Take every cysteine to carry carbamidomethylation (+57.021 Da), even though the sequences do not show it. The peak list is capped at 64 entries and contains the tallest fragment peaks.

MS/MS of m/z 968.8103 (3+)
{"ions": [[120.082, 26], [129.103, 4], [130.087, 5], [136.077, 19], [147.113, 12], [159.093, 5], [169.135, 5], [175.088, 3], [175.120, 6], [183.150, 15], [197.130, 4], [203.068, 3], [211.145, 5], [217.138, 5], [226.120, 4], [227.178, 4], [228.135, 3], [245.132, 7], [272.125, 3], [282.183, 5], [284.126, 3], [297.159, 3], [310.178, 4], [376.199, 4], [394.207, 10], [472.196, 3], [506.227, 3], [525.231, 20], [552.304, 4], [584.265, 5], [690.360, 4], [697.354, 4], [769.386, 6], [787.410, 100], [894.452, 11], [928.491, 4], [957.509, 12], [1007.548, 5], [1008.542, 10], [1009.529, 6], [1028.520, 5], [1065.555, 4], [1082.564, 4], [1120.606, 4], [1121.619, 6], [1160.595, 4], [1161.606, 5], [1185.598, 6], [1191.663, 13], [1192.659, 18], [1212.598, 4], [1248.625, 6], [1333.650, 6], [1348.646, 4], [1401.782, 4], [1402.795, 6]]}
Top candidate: LMFAQFTELVNDFYNNGLPSNLSGGR
Assignment confidence: 0.90
Modifications: none; Formula: C130H194N34O40S; Monoisotopic mass: 2903.3912 Da; Error: +6.1 ppm; Matched intensity: 52%; Cleavages seen: 8 of 25; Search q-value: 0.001; Precursor neutral mass: 2903.409 Da; Order not fixed by the main ion series: L1-M2, F3-F13, G17-L18, S20-L22, S23-G25
Identified fragments:
- immonium F, 120.08
- immonium Y, 136.08
- y1, 175.12
- internal LP-CO, 183.15
- internal LP, 211.15
- a2, 217.14
- internal NL, 228.14
- b2, 245.13
- y4, 376.20
- y8 2+, 394.21
- internal QFTE, 506.23
- y7, 690.36
- y8-H2O, 769.39
- y8, 787.41
- y10, 957.51
- y12, 1185.60
- y22-H2O 2+, 1212.60
- y13, 1348.65

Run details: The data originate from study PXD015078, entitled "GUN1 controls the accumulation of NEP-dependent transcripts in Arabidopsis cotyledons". In terms of species, the sample is from Arabidopsis thaliana. The sample: strain: Col-0; genotype: wild type; material: seedlings (cotyledons); treatment: lincomycin; time: 6 days after sowing; extract: soluble protein fraction. Digestion: trypsin. Source instrument: Q Exactive.